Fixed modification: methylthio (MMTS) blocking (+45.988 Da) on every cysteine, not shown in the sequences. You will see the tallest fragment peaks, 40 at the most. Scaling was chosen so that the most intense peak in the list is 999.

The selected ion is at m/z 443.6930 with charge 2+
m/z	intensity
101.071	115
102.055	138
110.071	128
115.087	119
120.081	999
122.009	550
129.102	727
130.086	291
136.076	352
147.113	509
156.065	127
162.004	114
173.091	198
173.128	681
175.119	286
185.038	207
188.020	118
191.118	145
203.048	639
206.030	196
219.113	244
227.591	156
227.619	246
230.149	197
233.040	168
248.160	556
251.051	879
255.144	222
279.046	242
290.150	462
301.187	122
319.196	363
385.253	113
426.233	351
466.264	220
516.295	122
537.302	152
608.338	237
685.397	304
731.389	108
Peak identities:
147.113,y1 +K
248.160,y2 +T
319.196,y3 +A
466.264,y4 +F
537.302,y5 +A
608.338,y6 +A
279.046,b2 +CE
129.102,y1-H2O
130.086,y1-NH3
230.149,y2-H2O
301.187,y3-H2O
122.009,a1
251.051,a2
173.091,int(AT)
191.118,int(AF-CO)
219.113,int(AF)
290.150,int(AAF)
102.055,E immonium
120.081,F immonium
Rank 1: CEAAFATK (99%)
Elemental formula: C37H59N9O12S2
Monoisotopic mass: 885.3725 Da
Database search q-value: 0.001
From protein: Myc-associated zinc finger protein (MAZ, P56270)
Location: 371-378
Organism: Homo sapiens
Order not fixed by the main ion series: C1-E2

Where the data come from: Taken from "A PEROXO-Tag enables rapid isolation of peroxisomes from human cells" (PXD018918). Sampled organism(s): Homo sapiens. Sample conditions: strain: HEK293T; material: whole-cell lysate; extract: none (whole-cell digest); pool: Control-PEROXO and HA-PEROXO cells combined, high pH fractionated. Proteolytic enzyme: trypsin. Run on Q Exactive HF-X.